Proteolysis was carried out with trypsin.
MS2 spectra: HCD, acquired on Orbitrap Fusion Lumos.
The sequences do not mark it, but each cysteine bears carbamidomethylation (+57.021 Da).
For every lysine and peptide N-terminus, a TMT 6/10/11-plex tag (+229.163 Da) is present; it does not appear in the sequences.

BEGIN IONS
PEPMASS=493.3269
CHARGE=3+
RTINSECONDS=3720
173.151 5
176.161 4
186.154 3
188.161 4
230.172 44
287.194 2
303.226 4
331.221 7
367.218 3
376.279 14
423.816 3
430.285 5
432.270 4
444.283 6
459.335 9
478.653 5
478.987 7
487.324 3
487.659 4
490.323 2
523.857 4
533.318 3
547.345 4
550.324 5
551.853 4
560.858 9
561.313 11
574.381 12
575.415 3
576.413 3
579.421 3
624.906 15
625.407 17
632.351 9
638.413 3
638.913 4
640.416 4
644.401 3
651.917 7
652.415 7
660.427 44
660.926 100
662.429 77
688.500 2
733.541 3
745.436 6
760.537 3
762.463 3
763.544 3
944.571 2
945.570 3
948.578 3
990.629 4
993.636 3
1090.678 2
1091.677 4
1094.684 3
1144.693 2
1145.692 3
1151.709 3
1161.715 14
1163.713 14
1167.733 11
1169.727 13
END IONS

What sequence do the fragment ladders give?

The precursor ion (m/z 493.3269, charge 3+) has a neutral mass of 1476.959 Da.

For the b series, read from the N-terminus and start from a proton (1.007):
b1 331.221: +330.214 = T with the terminal +229.16
b2 432.270: +101.049 = T
b3 561.313: +129.043 = E
b4 632.351: +71.038 = A
b5 745.436: +113.085 = L/I
Gap between the last b ion and the whole peptide (MH+, less water): 714.52 = a mass that would fit K(+229.16) + K(+229.16)

Combined: TTEAL<714.52>. These steps give only the mass of each gap. Any L could be I.

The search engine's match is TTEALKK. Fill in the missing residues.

- K[TMT6plex]K[TMT6plex]: calculated 714.516, observed 714.52
Its calculated mass is 1476.948 Da, and the precursor gives 1476.959.

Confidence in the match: 99%
Labelled peaks: y1 (376.279) | y2 (733.541) | y3++ (423.816) | y4++ (459.335) | y5++ (523.857) | y6++ (574.381) | b1 (331.221) | b2 (432.270) | b3 (561.313) | b4 (632.351) | b5 (745.436) | b6++ (551.853) | a1 (303.226) | a3 (533.318) | prec-H2O+++ (487.324) | tag ion (230.172) | prec-H2O+++ isotope (487.659)